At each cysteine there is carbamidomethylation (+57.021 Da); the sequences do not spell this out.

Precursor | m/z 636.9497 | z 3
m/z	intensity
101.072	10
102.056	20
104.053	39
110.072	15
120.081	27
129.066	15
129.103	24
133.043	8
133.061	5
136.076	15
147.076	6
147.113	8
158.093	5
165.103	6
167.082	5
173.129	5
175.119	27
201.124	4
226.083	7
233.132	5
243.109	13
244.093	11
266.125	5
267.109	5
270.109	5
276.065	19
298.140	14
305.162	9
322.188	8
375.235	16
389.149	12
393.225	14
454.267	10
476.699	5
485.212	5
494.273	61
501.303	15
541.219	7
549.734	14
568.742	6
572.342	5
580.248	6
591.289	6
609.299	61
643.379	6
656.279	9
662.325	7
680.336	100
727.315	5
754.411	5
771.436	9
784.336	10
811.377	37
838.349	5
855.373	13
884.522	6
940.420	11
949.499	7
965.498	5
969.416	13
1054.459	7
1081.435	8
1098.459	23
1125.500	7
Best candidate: AGNFEHQANEMADTAFR (confidence 99%)
Theoretical neutral mass: 1907.8221 Da
Cleavages seen: 13 of 16
From protein: Vinculin (LOC116293823, A0A6P8HPZ5)
Position in protein: 519-535
Observed mass: 1907.827 Da
Residues whose order the peaks leave open: A1-G2, F4-H6
Assigned peaks: a2 101.072 | E immonium 102.056 | M immonium 104.053 | H immonium 110.072 | F immonium 120.081 | b2 129.066 | y1-17 158.093 | y1 175.119 | b3-17 226.083 | b3 243.109 | int NE 244.093 | int HQ 266.125 | int EH 267.109 | y2-17 305.162 | y2 322.188 | y3 393.225 | b9-17(2+) 476.699 | b9(2+) 485.212 | y4 494.273 | b10-17(2+) 541.219 | b10(2+) 549.734 | y5-18 591.289 | y5 609.299 | b6 656.279 | y6-18 662.325 | y6 680.336 | b7 784.336 | y7 811.377 | b8-17 838.349 | b8 855.373 | y8 940.420 | b9 969.416 | y9 1054.459 | b10-17 1081.435 | b10 1098.459 | y10 1125.500

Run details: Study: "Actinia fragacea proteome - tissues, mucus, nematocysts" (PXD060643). The origin of the sample is Actinia fragacea. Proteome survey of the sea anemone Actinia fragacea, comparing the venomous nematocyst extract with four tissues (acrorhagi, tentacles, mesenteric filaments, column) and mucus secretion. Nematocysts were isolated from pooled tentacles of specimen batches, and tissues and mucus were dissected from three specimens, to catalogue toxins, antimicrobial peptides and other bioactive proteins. Experimental condition: extract: SDT buffer protein extract, trypsin digest. The peptides come from proteins digested with trypsin. These are HCD spectra acquired on Q Exactive HF.